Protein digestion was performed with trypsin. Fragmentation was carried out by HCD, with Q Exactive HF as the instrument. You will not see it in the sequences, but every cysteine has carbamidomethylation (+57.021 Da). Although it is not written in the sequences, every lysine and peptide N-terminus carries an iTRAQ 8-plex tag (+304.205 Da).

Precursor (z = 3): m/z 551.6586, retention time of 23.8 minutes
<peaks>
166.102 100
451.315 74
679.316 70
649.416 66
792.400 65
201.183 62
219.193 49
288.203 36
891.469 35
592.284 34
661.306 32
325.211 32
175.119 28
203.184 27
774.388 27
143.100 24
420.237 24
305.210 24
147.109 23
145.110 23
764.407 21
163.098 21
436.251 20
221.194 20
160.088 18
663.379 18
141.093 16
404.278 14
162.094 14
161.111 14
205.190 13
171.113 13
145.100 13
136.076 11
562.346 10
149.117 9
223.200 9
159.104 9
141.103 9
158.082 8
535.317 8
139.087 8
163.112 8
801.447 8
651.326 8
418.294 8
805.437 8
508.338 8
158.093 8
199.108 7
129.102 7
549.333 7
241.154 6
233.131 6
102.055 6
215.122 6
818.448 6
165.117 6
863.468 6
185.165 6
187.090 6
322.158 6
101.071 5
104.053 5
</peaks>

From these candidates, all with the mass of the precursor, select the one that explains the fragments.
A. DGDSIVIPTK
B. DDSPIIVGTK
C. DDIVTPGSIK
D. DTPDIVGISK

Answer: A
b and y ions that find a matching peak: 8 for A, 2 for B, 2 for C and 2 for D.

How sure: very strong
Annotation: [(305.210, "cleaved tag"), (325.211, "y3^2"), (420.237, "b1"), (451.315, "y1"), (592.284, "b3"), (649.416, "y3"), (651.326, "a4"), (661.306, "b4-18"), (679.316, "b4"), (764.407, "a5"), (774.388, "b5-18"), (792.400, "b5"), (863.468, "a6"), (891.469, "b6")]